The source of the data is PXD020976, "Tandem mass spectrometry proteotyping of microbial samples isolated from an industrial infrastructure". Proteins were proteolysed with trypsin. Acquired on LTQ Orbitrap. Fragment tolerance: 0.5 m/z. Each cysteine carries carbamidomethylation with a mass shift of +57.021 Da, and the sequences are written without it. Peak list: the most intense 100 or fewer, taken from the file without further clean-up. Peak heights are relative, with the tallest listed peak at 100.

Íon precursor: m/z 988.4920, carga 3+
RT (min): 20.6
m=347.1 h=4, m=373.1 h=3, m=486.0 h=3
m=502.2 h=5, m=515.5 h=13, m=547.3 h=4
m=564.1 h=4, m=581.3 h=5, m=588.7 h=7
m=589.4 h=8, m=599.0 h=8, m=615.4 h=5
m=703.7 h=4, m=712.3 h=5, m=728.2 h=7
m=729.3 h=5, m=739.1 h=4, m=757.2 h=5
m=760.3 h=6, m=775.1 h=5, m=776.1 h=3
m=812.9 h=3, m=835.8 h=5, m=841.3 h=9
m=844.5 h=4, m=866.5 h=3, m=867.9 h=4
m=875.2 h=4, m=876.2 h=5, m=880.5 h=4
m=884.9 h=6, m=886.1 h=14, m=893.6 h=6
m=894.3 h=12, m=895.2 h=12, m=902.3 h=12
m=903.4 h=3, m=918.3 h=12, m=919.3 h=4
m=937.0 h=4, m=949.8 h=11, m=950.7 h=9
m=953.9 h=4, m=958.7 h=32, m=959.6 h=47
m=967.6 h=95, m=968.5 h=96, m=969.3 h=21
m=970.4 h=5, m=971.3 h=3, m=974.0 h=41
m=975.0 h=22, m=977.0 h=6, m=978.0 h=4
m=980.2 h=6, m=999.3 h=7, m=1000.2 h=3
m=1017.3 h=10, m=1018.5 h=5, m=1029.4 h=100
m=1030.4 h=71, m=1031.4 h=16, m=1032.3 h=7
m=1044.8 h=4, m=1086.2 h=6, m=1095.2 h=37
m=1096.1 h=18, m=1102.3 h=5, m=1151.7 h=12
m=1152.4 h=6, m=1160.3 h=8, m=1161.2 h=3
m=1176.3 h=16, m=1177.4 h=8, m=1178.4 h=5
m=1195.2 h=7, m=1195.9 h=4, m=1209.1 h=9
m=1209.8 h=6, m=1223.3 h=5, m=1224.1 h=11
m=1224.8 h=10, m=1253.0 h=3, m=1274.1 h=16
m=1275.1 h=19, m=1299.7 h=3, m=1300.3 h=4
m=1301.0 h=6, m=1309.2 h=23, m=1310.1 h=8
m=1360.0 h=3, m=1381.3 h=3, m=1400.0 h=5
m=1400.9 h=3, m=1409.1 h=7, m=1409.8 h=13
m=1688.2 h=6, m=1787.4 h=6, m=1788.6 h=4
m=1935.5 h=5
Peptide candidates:
#1 TTDVTGSIELPADKEMVM[+15.9949]PGDNVSITVK	0.85
#2 TTDVTGSIELPADKEM[+15.9949]VMPGDNVSITVK	0.10
Same sequence; the site is what is uncertain.
Modified residues: oxidation on M18
Chemical formula: C125H211N31O47S2
Bond coverage: 11 of 27
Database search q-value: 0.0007
Neutral mass: 2962.454 Da
Fragment matches for the leading candidate: 347.1 [y3], 515.5 [y10²⁺], 894.3 [b17²⁺], 967.6 [b18²⁺], 974.0 [y18²⁺], 1017.3 [b10], 1029.4 [y10], 1030.4 [y10+i], 1095.2 [y20²⁺], 1151.7 [y21²⁺], 1176.3 [y11], 1177.4 [y11+i], 1195.2 [y22²⁺], 1209.1 [b23²⁺], 1224.1 [y23²⁺], 1274.1 [y24²⁺], 1309.2 [b25²⁺], 1381.3 [y26²⁺]